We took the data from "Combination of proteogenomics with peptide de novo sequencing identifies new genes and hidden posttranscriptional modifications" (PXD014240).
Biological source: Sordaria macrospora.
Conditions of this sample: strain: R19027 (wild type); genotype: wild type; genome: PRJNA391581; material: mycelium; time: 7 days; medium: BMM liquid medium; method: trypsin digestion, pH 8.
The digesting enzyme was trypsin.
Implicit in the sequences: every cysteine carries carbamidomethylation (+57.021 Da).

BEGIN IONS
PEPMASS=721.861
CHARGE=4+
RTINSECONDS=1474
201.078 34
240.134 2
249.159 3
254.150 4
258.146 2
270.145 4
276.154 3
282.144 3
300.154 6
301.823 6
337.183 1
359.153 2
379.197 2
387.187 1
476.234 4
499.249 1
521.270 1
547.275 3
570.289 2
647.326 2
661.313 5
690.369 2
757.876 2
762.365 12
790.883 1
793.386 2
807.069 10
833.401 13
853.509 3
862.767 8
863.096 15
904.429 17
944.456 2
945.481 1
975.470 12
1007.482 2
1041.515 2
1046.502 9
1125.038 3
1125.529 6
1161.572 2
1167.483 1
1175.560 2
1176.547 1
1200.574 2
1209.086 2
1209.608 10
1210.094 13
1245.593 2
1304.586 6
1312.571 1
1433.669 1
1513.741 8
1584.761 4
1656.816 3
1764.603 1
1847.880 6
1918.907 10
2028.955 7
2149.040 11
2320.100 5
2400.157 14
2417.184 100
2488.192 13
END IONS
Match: EAVPAPATTQAGETKKEEAAAATNAAEEK (confidence 99%)
Modified residues: none; Elemental formula: C120H198N34O48; Monoisotopic mass: 2883.4098 Da; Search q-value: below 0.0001; Protein match: PWWP domain-containing protein (SMACR_04341, A0A8S9A1I4); Organism: Sordaria macrospora
Annotated peaks:
  240.134 int(APA)
  258.146 y2-H2O
  270.145 int(PAT)
  276.154 y2
  282.144 b3-H2O
  300.154 b3
  337.183 int(PAPA)
  359.153 int(AGET)
  379.197 b4-H2O
  387.187 y3-H2O
  476.234 y4
  499.249 int(PATTQ)
  547.275 y5
  570.289 int(PATTQA)
  661.313 y6
  762.365 y7
  833.401 y8
  904.429 y9
  975.470 y10
  1046.502 y11
  1125.038 y22(2+)
  1175.560 y12
  1200.574 y24-NH3(2+)
  1209.086 y24(2+)
  1304.586 y13
  1847.880 y18
  1918.907 y19
  2028.955 y20-H2O
  2320.100 y23
  2400.157 y24-NH3
  2417.184 y24
  2488.192 y25